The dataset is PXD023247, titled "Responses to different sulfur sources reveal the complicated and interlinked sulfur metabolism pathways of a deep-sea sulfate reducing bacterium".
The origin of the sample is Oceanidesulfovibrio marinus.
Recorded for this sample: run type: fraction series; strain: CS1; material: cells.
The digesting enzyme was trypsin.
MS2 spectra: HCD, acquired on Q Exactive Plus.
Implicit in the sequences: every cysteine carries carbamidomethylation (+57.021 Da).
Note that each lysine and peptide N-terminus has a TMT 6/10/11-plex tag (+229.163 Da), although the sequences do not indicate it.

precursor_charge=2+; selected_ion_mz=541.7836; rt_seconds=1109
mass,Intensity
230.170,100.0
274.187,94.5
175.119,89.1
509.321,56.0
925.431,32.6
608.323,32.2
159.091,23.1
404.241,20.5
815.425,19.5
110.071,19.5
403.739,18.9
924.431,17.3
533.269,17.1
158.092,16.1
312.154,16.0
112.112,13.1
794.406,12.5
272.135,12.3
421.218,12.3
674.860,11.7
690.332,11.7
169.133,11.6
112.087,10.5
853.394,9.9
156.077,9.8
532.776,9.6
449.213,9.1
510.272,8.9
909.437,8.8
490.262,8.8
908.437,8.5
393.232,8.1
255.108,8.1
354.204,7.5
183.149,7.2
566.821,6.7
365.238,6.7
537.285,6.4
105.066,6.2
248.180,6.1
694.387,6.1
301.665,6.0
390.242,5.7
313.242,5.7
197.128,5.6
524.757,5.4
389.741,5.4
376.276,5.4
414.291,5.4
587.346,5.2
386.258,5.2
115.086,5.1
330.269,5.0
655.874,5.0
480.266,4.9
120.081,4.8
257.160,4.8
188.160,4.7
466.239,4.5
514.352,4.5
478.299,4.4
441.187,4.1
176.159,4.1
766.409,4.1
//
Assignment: YSGAWNR
Chance of being right: 0.99
Modifications: only the fixed ones
Elemental formula: C46[13C]4H72N13[15N]O13
Theoretical neutral mass: 1081.5508 Da
Matched intensity: 41%
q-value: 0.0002
From protein: Outer membrane protein assembly factor BamD (DQK91_06850, A0A6P1ZJD9)
Position in protein: 185-191
Order taken from the database: none
Ions assigned: imm(R-17) at 112.087 | y1-17 at 158.092 | imm(W) at 159.091 | y1 at 175.119 | whole tag at 230.170 | y2-17 at 272.135 | a1 at 365.238 | b1 at 393.232 | b2 at 480.266 | p-18(2+) at 532.776 | p-17(2+) at 533.269 | b3 at 537.285 | b4 at 608.323 | y6 at 690.332 | a5 at 766.409 | b5 at 794.406 | b6 at 908.437 | b6 13C at 909.437